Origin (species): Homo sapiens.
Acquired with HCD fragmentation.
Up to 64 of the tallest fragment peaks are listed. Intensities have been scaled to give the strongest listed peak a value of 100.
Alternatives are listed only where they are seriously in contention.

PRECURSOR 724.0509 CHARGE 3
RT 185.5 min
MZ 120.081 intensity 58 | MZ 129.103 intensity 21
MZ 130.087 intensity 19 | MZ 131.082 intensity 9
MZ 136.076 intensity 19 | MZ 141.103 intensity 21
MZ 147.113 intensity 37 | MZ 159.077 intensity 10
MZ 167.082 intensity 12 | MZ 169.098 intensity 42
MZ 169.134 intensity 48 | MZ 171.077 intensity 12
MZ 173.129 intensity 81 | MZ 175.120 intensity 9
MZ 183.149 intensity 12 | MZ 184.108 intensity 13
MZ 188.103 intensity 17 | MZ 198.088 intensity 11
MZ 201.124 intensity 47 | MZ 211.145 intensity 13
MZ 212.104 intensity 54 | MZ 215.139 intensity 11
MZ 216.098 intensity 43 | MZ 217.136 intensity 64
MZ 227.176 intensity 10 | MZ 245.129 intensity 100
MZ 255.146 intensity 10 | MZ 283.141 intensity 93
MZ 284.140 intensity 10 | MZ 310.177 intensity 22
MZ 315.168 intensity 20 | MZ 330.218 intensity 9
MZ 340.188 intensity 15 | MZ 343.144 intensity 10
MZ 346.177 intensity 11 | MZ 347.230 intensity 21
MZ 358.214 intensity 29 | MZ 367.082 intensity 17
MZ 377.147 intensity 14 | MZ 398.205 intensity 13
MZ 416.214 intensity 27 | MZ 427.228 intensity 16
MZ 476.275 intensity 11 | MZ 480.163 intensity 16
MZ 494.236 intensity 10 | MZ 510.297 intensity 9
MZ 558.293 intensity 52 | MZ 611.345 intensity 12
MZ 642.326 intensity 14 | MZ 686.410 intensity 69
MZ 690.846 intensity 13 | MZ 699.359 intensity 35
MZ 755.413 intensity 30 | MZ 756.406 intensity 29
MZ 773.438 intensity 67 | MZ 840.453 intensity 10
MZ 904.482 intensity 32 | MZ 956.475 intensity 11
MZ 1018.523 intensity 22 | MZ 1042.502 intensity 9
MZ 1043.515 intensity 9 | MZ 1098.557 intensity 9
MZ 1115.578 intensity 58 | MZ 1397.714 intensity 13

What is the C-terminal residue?
It is lysine (K).

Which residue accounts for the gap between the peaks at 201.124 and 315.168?
A residue mass of 114.043, that of asparagine (N), matches the observed gap of 114.044.

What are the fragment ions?
147.113,y1 +K
347.230,y3 +SI
476.275,y4 +E
686.410,y6 +PL
773.438,y7 +S
904.482,y8 +M
1018.523,y9 +N
1115.578,y10 +P
558.293,y10(2+)
699.359,y13(2+) +PAN
201.124,b2 +SL
315.168,b3 +N
416.214,b4 +T
129.103,y1-H2O
130.087,y1-NH3
1098.557,y10-NH3
690.846,y13-NH3(2+)
398.205,b4-H2O
642.326,b6-H2O
755.413,b7-H2O
173.129,a2
141.103,internal-PA-CO
169.098,internal-PA
183.149,internal-IP-CO
184.108,internal-NP-CO
188.103,internal-NT-CO
198.088,internal-NT-H2O
211.145,internal-IP
212.104,internal-NP
216.098,internal-NT
217.136,internal-PF-CO
245.129,internal-PF
283.141,internal-PAN
340.188,internal-PLE
343.144,internal-PNM
346.177,internal-TPF
358.214,internal-PFI
494.236,internal-PANPN
120.081,imm(F)

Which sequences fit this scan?
SLNTPFIPANPNMSPLESIK
Est. probability: 99%
Other candidates: none